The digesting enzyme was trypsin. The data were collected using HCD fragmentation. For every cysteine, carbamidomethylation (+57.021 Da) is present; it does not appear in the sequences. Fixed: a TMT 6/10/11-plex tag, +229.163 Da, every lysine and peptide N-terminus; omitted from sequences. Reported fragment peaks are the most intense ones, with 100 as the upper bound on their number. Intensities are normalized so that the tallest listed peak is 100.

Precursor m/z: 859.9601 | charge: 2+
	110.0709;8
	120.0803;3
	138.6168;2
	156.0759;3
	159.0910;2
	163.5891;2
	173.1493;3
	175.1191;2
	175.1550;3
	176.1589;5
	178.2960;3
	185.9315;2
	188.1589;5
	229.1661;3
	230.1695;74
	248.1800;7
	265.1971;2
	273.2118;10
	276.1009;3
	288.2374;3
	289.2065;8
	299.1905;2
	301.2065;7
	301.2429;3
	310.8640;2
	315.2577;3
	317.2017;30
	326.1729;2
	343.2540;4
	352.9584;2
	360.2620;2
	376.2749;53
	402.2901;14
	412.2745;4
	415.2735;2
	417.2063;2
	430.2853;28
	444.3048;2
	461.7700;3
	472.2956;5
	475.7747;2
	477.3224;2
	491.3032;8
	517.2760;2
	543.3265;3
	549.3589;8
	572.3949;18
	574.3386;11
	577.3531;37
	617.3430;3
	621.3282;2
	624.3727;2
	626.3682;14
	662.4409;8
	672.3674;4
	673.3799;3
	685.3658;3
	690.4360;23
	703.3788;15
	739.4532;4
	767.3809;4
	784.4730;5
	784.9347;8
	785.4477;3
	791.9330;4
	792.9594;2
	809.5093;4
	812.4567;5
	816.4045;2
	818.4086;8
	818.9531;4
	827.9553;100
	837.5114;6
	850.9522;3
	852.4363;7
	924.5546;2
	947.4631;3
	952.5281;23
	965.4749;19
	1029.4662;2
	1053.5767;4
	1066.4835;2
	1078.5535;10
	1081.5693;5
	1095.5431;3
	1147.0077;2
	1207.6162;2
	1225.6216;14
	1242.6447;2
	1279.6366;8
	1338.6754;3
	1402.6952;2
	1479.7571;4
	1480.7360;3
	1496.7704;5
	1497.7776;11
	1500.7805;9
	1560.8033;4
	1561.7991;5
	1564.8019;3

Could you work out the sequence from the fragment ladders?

Neutral precursor mass: 1717.906 Da, from m/z 859.9601 at charge 2+.

With water plus a proton (19.018) as the starting point, the y ladder from the C-terminus reads:
y1 376.2749: +357.2571 = K(+229.16)
y2 491.3032: +115.0283 = D
y4 767.3809: +276.0777 = a gap consistent with E + M(+15.99)
y6 1029.4662: +262.0853 = a gap consistent with D + F, or M + M
y 1402.6952: +373.2290 = a stretch of undetermined residues
From the last y ion up to MH+: 316.22 = S with the terminal +229.16

b series, reading in from the N-terminus, initial value a proton (1.007):
b1 317.2017: +316.1944 = S with the terminal +229.16
b2 430.2853: +113.0836 = L/I
b3 577.3531: +147.0678 = F
b4 690.4360: +113.0829 = L/I
b5 837.5114: +147.0754 = F
b6 952.5281: +115.0167 = D
b7 1081.5693: +129.0412 = E
Delta mass, final b ion to full peptide (MH+ minus water): 619.33 = a stretch of undetermined residues

Across the two ladders, b 1081.5693 to the complement of y 491.3032: 147.05 = M(+15.99)

Spectrum assigned to SIFIFDEM(ox)DK (calc. 1717.900 Da). The mass differences alone cannot distinguish L from I.

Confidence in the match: 0.85
Could also be: SLFLFDEM(ox)DK, probability 0.15
Fragment assignments (top candidate): 376.2749 (y1+ +K), 491.3032 (y2+ +D), 767.3809 (y4+ +EM(ox)), 1029.4662 (y6+ +FD), 1402.6952 (y9+ +IFI), 317.2017 (b1+ +S), 430.2853 (b2+ +I), 577.3531 (b3+ +F), 690.4360 (b4+ +I), 837.5114 (b5+ +F), 952.5281 (b6+ +D), 1081.5693 (b7+ +E), 574.3386 (y3-CH4SO+), 703.3788 (y4-CH4SO+), 818.4086 (y5-CH4SO+), 965.4749 (y6-CH4SO+), 1078.5535 (y7-CH4SO+), 1225.6216 (y8-CH4SO+), 412.2745 (b2-H2O+), 1279.6366 (b9-CH4SO+), 289.2065 (a1+), 402.2901 (a2+), 549.3589 (a3+), 662.4409 (a4+), 809.5093 (a5+), 1053.5767 (a7+), 827.9553 (precursor-CH4SO++), 850.9522 (precursor-H2O++), 120.0803 (Imm-F), 230.1695 (cleaved tag)